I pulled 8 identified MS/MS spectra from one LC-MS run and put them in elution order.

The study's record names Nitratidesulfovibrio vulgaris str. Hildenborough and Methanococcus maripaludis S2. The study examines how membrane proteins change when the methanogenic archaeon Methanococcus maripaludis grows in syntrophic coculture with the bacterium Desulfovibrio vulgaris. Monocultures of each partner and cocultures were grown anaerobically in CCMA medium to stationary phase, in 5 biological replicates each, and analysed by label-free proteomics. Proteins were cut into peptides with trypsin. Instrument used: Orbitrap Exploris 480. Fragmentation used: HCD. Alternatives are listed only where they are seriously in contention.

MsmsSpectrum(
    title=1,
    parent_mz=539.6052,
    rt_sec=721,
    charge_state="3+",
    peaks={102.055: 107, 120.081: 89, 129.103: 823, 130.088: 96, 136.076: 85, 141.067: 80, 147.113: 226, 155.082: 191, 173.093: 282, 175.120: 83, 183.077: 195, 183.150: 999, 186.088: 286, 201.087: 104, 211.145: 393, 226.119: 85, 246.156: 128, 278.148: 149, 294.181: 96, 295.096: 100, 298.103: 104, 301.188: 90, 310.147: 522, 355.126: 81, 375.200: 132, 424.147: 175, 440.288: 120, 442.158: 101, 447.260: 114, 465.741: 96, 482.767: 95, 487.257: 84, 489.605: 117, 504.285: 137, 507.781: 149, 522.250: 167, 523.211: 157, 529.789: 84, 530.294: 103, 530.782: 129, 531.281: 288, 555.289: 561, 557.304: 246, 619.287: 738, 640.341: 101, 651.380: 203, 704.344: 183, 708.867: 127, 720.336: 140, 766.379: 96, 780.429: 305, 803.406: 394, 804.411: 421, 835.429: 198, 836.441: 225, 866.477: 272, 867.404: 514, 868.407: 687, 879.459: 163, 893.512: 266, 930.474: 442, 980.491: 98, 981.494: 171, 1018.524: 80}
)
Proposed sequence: EADGSVKPITPM[+15.9949]EAR
Estimated confidence: almost certain, 99%
Chemical formula: C67H113N19O25S
Intensity explained: 36%
Protein: DNA-directed RNA polymerase (rpoB2, Q6LXJ0)
Fragment annotation: {"y1": 175.120, "y2": 246.156, "y3": 375.200, "y5": 619.287, "y5 2+": 310.147, "y6": 720.336, "y8": 930.474, "y8 2+": 465.741, "y9 2+": 529.789, "y13 2+": 708.867, "b2": 201.087, "y5-CH4SO": 555.289, "y5-CH4SO 2+": 278.148, "y8-CH4SO": 866.477, "b2-H2O": 183.077, "b3-H2O": 298.103, "b4-H2O": 355.126, "b5-H2O": 442.158, "b8-H2O": 766.379, "b9-H2O": 879.459, "b10-NH3": 981.494, "a1": 102.055, "a2": 173.093, "int(KPIT)": 440.288, "y9 2+ isotope": 530.294}

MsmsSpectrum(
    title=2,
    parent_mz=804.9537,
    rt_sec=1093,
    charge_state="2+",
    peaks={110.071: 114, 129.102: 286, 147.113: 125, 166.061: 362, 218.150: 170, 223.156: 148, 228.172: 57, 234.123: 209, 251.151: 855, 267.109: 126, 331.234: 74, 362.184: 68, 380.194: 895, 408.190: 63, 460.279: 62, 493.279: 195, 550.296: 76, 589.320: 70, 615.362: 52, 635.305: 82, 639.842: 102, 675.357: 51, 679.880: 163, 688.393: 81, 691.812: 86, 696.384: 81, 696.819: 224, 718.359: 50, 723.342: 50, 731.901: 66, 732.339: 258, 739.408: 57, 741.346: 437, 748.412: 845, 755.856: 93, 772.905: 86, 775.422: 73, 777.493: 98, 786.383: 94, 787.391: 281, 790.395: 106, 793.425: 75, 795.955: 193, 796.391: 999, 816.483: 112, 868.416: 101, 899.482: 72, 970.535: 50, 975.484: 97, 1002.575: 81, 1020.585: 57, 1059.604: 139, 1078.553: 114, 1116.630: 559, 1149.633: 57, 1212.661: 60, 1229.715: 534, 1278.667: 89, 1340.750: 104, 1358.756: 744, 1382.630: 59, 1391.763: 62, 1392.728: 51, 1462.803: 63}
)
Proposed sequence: IHELGGSVKVEELAK
Estimated confidence: almost certain, 99%
Chemical formula: C71H121N19O23
Intensity explained: 65%
Protein: FIST N domain protein (MMP1305, Q6LXP4)
Fragment annotation: {"y1": 147.113, "y2": 218.150, "y3": 331.234, "y4": 460.279, "y5": 589.320, "y6": 688.393, "y7": 816.483, "y9": 1002.575, "y10": 1059.604, "y11": 1116.630, "y12": 1229.715, "y12 2+": 615.362, "y13": 1358.756, "y13 2+": 679.880, "y14 2+": 748.412, "b2": 251.151, "b3": 380.194, "b4": 493.279, "b5": 550.296, "b8": 793.425, "b10": 1020.585, "b11": 1149.633, "b12": 1278.667, "b12 2+": 639.842, "b13": 1391.763, "b13 2+": 696.384, "b14": 1462.803, "b14 2+": 731.901, "y1-H2O": 129.102, "y13-H2O": 1340.750, "y14-H2O 2+": 739.408, "b3-H2O": 362.184, "b8-H2O": 775.422, "a2": 223.156, "parent-H2O 2+": 795.955, "int(VK)": 228.172, "int(HE)": 267.109, "imm. H": 110.071}

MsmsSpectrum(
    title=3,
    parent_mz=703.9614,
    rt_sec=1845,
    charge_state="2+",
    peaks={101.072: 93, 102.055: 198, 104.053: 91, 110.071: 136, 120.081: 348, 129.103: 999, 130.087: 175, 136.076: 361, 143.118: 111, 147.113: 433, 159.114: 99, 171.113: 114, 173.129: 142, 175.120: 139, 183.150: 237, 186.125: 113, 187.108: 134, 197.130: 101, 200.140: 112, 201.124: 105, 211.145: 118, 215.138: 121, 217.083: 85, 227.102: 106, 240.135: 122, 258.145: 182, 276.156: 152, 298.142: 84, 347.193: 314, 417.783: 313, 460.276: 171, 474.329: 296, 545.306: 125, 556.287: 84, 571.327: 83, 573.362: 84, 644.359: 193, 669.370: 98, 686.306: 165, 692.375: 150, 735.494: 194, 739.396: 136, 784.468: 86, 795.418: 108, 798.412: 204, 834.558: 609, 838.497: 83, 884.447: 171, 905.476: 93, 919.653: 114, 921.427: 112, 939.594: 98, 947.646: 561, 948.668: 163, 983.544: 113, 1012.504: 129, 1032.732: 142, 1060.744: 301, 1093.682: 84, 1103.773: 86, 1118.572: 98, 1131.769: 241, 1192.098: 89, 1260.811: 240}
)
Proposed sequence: VVRIPVAVIIAEK
Estimated confidence: almost certain, 99%
Chemical formula: C66H119N17O16
Intensity explained: 51%
Protein: Conserved hypothetical archaeal protein (MMP1499, Q6LX53)
Fragment annotation: {"y1": 147.113, "y2": 276.156, "y3": 347.193, "y4": 460.276, "y5": 573.362, "y9": 939.594, "b7": 735.494, "b8": 834.558, "b8 2+": 417.783, "b9": 947.646, "b9 2+": 474.329, "b10": 1060.744, "b11": 1131.769, "b12": 1260.811, "y1-H2O": 129.103, "y1-NH3": 130.087, "y2-H2O": 258.145, "a9": 919.653, "a10": 1032.732, "a11": 1103.773, "imm. E": 102.055}

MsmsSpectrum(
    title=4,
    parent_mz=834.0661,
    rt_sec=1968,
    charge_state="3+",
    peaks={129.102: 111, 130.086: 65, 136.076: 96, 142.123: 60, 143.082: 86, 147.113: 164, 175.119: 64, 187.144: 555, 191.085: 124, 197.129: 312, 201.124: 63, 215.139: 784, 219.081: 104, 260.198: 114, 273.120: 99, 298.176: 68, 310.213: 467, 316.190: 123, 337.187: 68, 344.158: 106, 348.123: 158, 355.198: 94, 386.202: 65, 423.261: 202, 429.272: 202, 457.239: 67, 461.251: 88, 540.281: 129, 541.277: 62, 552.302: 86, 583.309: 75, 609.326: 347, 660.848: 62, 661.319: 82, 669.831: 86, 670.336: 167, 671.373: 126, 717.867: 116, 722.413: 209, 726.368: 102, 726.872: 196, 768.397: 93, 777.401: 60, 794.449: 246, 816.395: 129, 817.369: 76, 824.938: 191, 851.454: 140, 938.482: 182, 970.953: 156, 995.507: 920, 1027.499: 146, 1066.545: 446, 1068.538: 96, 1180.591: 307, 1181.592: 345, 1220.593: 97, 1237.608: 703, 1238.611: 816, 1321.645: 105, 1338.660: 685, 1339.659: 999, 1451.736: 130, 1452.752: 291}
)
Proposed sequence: SMEVLDESSLNDAQKNALNYMK
Estimated confidence: highly likely, 90%
Chemical formula: C104H170N28O39S2
Intensity explained: 8%
Protein: GTP1/OBG family:ATP/GTP-binding site motif A (P-loop):TGS domain (MMP1122, Q6LY69)
Fragment annotation: {"y1": 147.113, "y17 2+": 970.953, "y18 2+": 1027.499, "b2": 219.081, "b3": 348.123, "y1-H2O": 129.102, "y1-NH3": 130.086, "a2": 191.085, "imm. Y": 136.076}
Probable co-eluting peptide: ITITGNAGSELGEYLK, 2+, precursor 833.44. Ions: b2 215.139, y2 260.198, y3 423.261, b4 429.272, y4 552.302, y5 609.326, b7 671.373, y6 722.413, y7 851.454, y8 938.482, y9 995.507, y10 1066.545, y11 1180.591, y12 1237.608, y13 1338.660, y14 1451.736

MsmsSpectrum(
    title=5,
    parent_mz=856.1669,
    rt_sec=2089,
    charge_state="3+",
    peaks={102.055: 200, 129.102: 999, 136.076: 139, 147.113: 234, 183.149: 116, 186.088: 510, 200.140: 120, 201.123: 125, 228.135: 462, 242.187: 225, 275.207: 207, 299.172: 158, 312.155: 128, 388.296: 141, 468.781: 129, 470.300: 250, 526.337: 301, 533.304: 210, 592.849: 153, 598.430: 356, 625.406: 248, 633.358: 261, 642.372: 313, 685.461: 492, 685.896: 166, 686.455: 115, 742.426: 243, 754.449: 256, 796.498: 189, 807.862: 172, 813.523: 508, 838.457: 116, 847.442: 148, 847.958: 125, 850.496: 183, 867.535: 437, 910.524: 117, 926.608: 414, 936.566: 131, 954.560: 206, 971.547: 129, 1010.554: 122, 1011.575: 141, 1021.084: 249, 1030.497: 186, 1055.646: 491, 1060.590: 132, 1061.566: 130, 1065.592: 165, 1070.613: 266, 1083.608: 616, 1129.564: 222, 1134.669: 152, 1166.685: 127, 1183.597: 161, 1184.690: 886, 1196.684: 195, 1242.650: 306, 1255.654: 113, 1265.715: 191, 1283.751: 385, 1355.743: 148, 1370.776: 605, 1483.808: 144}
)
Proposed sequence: ANIKVVEISEISVEEIQSPILKK
Estimated confidence: almost certain, 99%
Chemical formula: C115H200N28O37
Intensity explained: 79%
Protein: Large ribosomal subunit protein eL20 (rpl18a, Q6M157)
Fragment annotation: {"y1": 147.113, "y2": 275.207, "y3": 388.296, "y5": 598.430, "y6": 685.461, "y7": 813.523, "y8": 926.608, "y9": 1055.646, "y10": 1184.690, "y10 2+": 592.849, "y11": 1283.751, "y12": 1370.776, "y12 2+": 685.896, "y17 2+": 971.547, "y18 2+": 1021.084, "y19 2+": 1070.613, "y20 2+": 1134.669, "b2": 186.088, "b3": 299.172, "b5": 526.337, "b6": 625.406, "b7": 754.449, "b8": 867.535, "b9": 954.560, "b10": 1083.608, "b11": 1196.684, "b12 2+": 642.372, "y1-H2O": 129.102, "y7-NH3": 796.498, "y10-H2O": 1166.685, "b9-H2O": 936.566, "b9-H2O 2+": 468.781, "b10-H2O": 1065.592, "b10-H2O 2+": 533.304, "b12-H2O": 1265.715, "b12-H2O 2+": 633.358, "parent-NH3 3+": 850.496, "int(NI-CO)": 200.140, "int(IS)": 201.123, "int(NI)": 228.135, "int(IK)": 242.187, "imm. E": 102.055}

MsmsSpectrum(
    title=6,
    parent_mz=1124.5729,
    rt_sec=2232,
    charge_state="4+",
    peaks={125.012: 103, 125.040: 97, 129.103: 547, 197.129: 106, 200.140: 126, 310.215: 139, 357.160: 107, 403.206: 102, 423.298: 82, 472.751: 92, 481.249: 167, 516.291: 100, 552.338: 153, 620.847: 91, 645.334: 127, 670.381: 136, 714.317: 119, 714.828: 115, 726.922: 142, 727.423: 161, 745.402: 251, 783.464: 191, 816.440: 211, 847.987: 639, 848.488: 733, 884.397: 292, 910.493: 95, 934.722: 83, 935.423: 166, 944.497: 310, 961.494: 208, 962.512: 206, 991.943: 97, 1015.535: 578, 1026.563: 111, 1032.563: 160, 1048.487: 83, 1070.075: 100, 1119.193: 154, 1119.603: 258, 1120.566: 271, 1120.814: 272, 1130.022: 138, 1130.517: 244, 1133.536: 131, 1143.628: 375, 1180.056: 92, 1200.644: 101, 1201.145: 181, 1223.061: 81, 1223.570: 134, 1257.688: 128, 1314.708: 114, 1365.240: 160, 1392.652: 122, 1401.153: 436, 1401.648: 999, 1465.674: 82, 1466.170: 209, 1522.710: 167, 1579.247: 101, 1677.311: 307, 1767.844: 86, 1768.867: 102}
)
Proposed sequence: FGVRDAVAQAKPVLLEPMQSVYINTPQDYMGDGMKEINNR
Estimated confidence: highly likely, 90%
Chemical formula: C196H312N54O61S3
Intensity explained: 67%
Protein: Elongation factor 2 (fusA, Q6LXI2)
Fragment annotation: {"y3": 403.206, "y4": 516.291, "y5": 645.334, "y8": 961.494, "y8 2+": 481.249, "y10": 1133.536, "y15 2+": 884.397, "y17 2+": 991.943, "y18 2+": 1048.487, "y19 2+": 1130.022, "y21 2+": 1223.061, "y24 2+": 1401.153, "y25 2+": 1465.674, "b7": 745.402, "b8": 816.440, "b9": 944.497, "b9 2+": 472.751, "b10": 1015.535, "b11": 1143.628, "b12 2+": 620.847, "b13 2+": 670.381, "b14 2+": 726.922, "b15 2+": 783.464, "b16 2+": 847.987, "b22 2+": 1200.644, "int(PV)": 197.129, "int(AK)": 200.140, "int(PVL)": 310.215, "int(PMQ)": 357.160, "int(PVLL)": 423.298, "int(PVLLE)": 552.338, "b14 2+ isotope": 727.423, "b16 2+ isotope": 848.488, "y19 2+ isotope": 1130.517, "b22 2+ isotope": 1201.145, "y21 2+ isotope": 1223.570, "y24 2+ isotope": 1401.648, "y25 2+ isotope": 1466.170}

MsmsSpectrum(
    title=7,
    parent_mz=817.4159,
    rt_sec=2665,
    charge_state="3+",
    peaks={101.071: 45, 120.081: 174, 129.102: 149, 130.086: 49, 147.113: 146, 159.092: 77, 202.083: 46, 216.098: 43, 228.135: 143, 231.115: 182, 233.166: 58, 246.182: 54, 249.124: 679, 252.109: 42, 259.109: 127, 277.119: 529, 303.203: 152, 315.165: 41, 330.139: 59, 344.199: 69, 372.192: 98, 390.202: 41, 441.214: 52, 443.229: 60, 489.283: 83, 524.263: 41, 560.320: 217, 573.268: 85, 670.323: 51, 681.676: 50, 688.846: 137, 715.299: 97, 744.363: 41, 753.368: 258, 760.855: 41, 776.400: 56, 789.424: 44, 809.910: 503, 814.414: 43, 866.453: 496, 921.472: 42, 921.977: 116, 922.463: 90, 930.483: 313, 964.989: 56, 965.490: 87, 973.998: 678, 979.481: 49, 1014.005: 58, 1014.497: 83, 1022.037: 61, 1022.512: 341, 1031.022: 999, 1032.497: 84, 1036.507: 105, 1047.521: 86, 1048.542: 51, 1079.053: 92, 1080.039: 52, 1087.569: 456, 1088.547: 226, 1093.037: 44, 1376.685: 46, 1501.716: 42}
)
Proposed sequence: EFINSQLLETLDRDTDAWGVK
Estimated confidence: almost certain, 99%
Chemical formula: C108H168N28O37
Intensity explained: 82%
Protein: Band 7 protein:Stomatin (MMP1036, Q6LYF5)
Fragment annotation: {"y1": 147.113, "y2": 246.182, "y3": 303.203, "y4": 489.283, "y5": 560.320, "y7": 776.400, "y9": 1047.521, "y9 2+": 524.263, "y12": 1376.685, "y12 2+": 688.846, "y13 2+": 753.368, "y14 2+": 809.910, "y15 2+": 866.453, "y16 2+": 930.483, "y17 2+": 973.998, "y18 2+": 1031.022, "y19 2+": 1087.569, "b2": 277.119, "b3": 390.202, "y1-H2O": 129.102, "y1-NH3": 130.086, "y13-H2O 2+": 744.363, "y16-H2O 2+": 921.472, "y17-H2O 2+": 964.989, "y17-NH3 2+": 965.490, "y18-NH3 2+": 1022.512, "y19-NH3 2+": 1079.053, "b2-H2O": 259.109, "b3-H2O": 372.192, "b5-H2O": 573.268, "b7-H2O": 814.414, "a2": 249.124, "int(NS)": 202.083, "int(SQ)": 216.098, "int(IN)": 228.135, "int(INS)": 315.165, "int(NSQ)": 330.139, "int(INSQ)": 443.229, "imm. Q": 101.071, "imm. F": 120.081, "imm. W": 159.092}

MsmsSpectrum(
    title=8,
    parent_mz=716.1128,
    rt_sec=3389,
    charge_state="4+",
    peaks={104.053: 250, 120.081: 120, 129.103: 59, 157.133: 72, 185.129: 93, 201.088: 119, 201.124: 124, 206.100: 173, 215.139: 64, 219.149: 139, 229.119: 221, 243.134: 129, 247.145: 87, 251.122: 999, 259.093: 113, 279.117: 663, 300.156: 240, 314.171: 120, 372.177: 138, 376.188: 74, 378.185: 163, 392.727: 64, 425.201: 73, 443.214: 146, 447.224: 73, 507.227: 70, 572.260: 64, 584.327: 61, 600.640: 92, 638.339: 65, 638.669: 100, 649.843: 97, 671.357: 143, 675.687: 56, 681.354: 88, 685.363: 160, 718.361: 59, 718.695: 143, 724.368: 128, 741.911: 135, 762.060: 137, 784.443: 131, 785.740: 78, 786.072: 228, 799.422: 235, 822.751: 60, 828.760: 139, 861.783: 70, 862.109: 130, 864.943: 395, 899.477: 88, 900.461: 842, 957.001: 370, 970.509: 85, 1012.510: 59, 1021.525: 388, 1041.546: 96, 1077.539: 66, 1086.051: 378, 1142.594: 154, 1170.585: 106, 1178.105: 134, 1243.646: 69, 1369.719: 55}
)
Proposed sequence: MFVEALEEIAMDIAKEAADLSKH[+15.9949]AGR
Estimated confidence: almost certain, 99%
Chemical formula: C123H201N33O41S2
Intensity explained: 89%
Protein: Archaeal histone A (HMmA, Q6M085)
Fragment annotation: {"y5": 584.327, "y6": 671.357, "y7": 784.443, "y7 2+": 392.727, "y8": 899.477, "y9": 970.509, "y10": 1041.546, "y11": 1170.585, "y12 2+": 649.843, "y13": 1369.719, "y13 2+": 685.363, "y14 2+": 741.911, "y15 2+": 799.422, "y16 2+": 864.943, "y17 2+": 900.461, "y17 3+": 600.640, "y18 2+": 957.001, "y18 3+": 638.339, "y19 2+": 1021.525, "y19 3+": 681.354, "y20 2+": 1086.051, "y20 3+": 724.368, "y21 2+": 1142.594, "y21 3+": 762.060, "y22 2+": 1178.105, "y22 3+": 785.740, "y23 3+": 828.760, "y24 3+": 861.783, "b2": 279.117, "b3": 378.185, "b4": 507.227, "y19-H2O 2+": 1012.510, "y20-NH3 2+": 1077.539, "a2": 251.122, "int(AL-CO)": 157.133, "int(AL)": 185.129, "int(EA)": 201.088, "int(LS)": 201.124, "int(LE-CO)": 215.139, "int(FV-CO)": 219.149, "int(VE)": 229.119, "int(LE)": 243.134, "int(FV)": 247.145, "int(EE)": 259.093, "int(VEA)": 300.156, "int(EAL)": 314.171, "int(LEE)": 372.177, "int(FVE)": 376.188, "int(EALE)": 443.214, "int(FVEA)": 447.224, "imm. M": 104.053, "imm. F": 120.081, "y18 3+ isotope": 638.669}